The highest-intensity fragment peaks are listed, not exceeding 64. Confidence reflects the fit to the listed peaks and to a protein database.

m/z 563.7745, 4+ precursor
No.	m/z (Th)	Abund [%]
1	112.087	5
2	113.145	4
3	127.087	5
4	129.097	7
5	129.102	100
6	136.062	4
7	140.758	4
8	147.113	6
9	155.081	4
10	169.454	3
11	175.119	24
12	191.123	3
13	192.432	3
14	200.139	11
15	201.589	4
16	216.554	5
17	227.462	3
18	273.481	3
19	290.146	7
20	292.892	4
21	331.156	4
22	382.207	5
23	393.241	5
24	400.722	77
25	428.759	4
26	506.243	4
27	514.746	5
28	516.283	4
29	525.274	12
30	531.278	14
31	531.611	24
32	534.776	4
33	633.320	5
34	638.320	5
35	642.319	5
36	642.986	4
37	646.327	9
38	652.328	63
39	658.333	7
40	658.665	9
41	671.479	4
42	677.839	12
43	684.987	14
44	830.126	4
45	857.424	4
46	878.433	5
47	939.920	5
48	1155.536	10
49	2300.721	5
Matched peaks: -
Best match: none found
Observed mass: 2251.069 Da

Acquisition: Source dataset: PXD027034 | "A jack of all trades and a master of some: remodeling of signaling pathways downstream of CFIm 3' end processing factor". Sample species: Homo sapiens. Sample conditions: material: cultured cells (cell line). The peptides were measured on Q Exactive HF.